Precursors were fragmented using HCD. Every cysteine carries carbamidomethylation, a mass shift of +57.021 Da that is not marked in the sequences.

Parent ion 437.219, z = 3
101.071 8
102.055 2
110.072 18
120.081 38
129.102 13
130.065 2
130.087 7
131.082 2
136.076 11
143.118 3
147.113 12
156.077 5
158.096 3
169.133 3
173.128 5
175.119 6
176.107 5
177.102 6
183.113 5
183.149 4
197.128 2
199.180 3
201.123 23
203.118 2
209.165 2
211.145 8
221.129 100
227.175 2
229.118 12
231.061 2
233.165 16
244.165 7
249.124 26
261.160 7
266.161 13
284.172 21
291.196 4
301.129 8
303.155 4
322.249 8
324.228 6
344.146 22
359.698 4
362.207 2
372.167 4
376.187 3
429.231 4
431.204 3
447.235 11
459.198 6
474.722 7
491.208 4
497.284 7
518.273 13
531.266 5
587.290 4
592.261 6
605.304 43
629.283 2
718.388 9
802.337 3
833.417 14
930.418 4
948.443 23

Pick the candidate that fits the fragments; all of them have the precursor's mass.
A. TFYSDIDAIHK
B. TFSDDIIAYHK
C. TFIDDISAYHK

C

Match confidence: 99%
Peak labels: 147.113 y1 | 284.172 y2 | 447.235 y3 | 518.273 y4 | 605.304 y5 | 303.155 y5²⁺ | 718.388 y6 | 359.698 y6²⁺ | 833.417 y7 | 948.443 y8 | 474.722 y8²⁺ | 531.266 y9²⁺ | 249.124 b2 | 362.207 b3 | 592.261 b5 | 129.102 y1-H2O | 130.087 y1-NH3 | 266.161 y2-H2O | 587.290 y5-H2O | 221.129 a2 | 173.128 int. IS-CO | 183.113 int. IS-H2O | 201.123 int. IS | 229.118 int. ID | 231.061 int. DD | 233.165 int. FI-CO | 261.160 int. FI | 301.129 int. YH | 344.146 int. IDD | 372.167 int. AYH | 376.187 int. FID | 459.198 int. SAYH | 110.072 H immonium | 120.081 F immonium | 136.076 Y immonium